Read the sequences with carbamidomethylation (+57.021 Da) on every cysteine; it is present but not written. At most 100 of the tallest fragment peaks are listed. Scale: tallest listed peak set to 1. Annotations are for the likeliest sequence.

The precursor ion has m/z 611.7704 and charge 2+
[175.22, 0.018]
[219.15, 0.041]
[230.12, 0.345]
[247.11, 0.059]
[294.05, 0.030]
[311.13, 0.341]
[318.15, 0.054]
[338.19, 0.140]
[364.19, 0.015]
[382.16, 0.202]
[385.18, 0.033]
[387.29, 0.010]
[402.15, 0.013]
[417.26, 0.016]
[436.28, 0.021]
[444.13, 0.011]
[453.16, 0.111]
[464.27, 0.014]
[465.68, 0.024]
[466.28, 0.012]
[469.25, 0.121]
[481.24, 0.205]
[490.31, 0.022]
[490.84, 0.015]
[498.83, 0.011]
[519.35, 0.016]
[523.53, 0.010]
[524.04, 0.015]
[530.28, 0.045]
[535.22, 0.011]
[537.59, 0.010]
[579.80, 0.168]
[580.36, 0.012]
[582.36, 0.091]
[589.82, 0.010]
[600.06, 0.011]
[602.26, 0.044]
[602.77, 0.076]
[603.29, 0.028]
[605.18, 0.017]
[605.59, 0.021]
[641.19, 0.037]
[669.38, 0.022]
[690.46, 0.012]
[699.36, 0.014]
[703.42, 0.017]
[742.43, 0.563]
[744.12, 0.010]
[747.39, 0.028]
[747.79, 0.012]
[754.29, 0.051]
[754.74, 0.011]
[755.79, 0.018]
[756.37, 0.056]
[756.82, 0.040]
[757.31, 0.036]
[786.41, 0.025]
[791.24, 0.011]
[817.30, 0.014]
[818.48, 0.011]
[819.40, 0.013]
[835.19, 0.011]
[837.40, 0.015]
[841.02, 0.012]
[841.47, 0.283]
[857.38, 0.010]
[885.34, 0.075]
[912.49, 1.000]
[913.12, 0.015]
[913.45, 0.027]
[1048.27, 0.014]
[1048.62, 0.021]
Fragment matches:
338.19 y2
469.25 y3
582.36 y4
742.43 y5
841.47 y6
912.49 y7
530.28 y8++
311.13 b2
382.16 b3
481.24 b4
641.19 b5
754.29 b6
885.34 b7
453.16 a4
602.77 parent-H2O++
Suggested sequence: YM[Oxidation]AVCLMYR
ID confidence: 99%
Other possibilities: none
Modifications: oxidation on M2
Intensity explained: 67%

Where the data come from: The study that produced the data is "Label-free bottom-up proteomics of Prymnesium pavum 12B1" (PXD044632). Source organism: Prymnesium parvum. Sample details: strain: 12B1; material: lyophilized cell pellet; extract: tryptic peptides (urea/SDS lysate). The sample was digested using trypsin. Acquisition details: instrument Orbitrap Fusion, fragmentation CID. Fragment masses are of low resolution, good to about 0.5 m/z.